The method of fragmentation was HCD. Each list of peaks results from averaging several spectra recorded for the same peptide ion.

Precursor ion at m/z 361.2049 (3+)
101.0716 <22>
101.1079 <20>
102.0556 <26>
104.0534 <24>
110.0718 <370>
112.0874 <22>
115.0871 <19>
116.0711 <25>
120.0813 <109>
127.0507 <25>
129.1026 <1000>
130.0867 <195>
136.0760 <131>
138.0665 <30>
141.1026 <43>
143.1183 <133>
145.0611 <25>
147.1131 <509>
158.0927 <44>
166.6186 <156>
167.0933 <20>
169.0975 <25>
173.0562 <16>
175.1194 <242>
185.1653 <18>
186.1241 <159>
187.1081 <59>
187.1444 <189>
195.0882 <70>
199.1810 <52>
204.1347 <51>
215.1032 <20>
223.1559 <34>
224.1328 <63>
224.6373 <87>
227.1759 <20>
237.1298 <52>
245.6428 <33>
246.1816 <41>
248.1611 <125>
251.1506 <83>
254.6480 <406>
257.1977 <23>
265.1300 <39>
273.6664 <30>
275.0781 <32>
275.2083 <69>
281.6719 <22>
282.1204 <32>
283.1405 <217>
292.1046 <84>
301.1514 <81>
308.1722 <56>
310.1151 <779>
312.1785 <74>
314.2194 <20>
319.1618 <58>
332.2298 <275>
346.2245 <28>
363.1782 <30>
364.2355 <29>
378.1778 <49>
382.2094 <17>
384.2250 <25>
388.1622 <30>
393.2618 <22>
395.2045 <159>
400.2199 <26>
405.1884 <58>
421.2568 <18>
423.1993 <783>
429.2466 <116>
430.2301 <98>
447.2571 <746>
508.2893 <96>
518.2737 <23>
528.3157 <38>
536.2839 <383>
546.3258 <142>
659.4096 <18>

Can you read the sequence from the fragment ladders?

The precursor ion (m/z 361.2049, charge 3+) has a neutral mass of 1080.593 Da.

y ladder as read from the C-terminus, with water plus a proton (19.018) as the base:
y1 147.1131: +128.0953 = K
y2 275.2083: +128.0952 = K
y3 332.2298: +57.0215 = G
y4 447.2571: +115.0273 = tentatively D
y5 546.3258: +99.0687 = V
y6 659.4096: +113.0838 = L/I
Difference between MH+ and the last y ion: 422.19 = unidentified residues

Take a proton (1.007) as the start and read the b series from the N-terminus:
b2 173.0562: +172.0489 = possibly D + G (order not shown)
b3 310.1151: +137.0589 = H
b4 423.1993: +113.0842 = L/I
b5 536.2839: +113.0846 = L/I

What the steps support is {172.0489}HLLV{115.0273}GKK; they leave the rest open. L is written for L/I.

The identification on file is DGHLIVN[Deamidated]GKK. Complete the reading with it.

The gap of 172.0489 is DG, calculated 172.048.
The gap of 115.0273 is N[Deamidated], calculated 115.027.
Peptide mass: 1080.593 Da (calculated).

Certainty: very high
Fragment matches: imm K = 101.1079, imm H = 110.0718, y1-H2O+ = 129.1026, y1-NH3+ = 130.0867, a2+ = 145.0611, y1+ = 147.1131, y3++ = 166.6186, internal GH-CO = 167.0933, b2+ = 173.0562, internal GK = 186.1241, internal VN[Deamidated]-CO = 187.1081, internal GH = 195.0882, internal LI-CO = 199.1810, internal VN[Deamidated] = 215.1032, internal HL-CO = 223.1559, y4++ = 224.1328, internal LI = 227.1759, internal HL = 251.1506, y2-H2O+ = 257.1977, y5++ = 273.6664, y2+ = 275.2083, a3+ = 282.1204, b3-H2O+ = 292.1046, internal N[Deamidated]GK = 301.1514, internal GHL = 308.1722, b3+ = 310.1151, y3-H2O+ = 314.2194, y3+ = 332.2298, internal HLI = 364.2355, a4+ = 395.2045, internal VN[Deamidated]GK = 400.2199, b4-H2O+ = 405.1884, internal GHLI = 421.2568, b4+ = 423.1993, y4-H2O+ = 429.2466, y4-NH3+ = 430.2301, y4+ = 447.2571, a5+ = 508.2893, b5-H2O+ = 518.2737, b5+ = 536.2839, y5+ = 546.3258, y6+ = 659.4096